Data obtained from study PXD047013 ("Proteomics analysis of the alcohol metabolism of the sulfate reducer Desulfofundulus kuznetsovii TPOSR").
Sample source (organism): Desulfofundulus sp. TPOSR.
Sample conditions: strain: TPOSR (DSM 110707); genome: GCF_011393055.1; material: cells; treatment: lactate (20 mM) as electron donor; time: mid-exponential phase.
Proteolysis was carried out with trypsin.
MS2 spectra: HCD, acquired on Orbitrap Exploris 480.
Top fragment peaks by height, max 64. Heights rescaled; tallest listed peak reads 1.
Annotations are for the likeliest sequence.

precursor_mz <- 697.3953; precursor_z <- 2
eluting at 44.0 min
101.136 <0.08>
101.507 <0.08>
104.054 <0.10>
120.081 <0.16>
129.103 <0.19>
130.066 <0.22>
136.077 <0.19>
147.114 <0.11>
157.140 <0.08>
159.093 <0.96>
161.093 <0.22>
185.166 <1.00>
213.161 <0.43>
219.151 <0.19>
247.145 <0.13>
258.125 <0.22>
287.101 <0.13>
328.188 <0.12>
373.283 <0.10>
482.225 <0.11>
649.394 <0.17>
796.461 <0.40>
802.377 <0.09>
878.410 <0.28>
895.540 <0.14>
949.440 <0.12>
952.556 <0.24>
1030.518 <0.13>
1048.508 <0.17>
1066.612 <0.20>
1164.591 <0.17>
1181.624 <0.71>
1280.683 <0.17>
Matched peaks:
imm F 120.081
y1-H2O 129.103
y1 147.114
a2 185.166
b2 213.161
int. VF-CO 219.151
int. VF 247.145
int. DNG 287.101
b3 328.188
y3 373.283
b5-NH3 482.225
y5 649.394
y6 796.461
y7 895.540
y8 952.556
y10-NH3 1164.591
y10 1181.624
y11 1280.683
Peptide: IVDNGVFFEILK [0.99]
PTMs: none; Monoisotopic mass: 1392.7653 Da; Explained intensity: 60%; Source protein: Acetyl-CoA carboxylase, carboxyltransferase component (SAMN02745219_00002, A0A1M6A4P3); Measured neutral mass: 1392.776 Da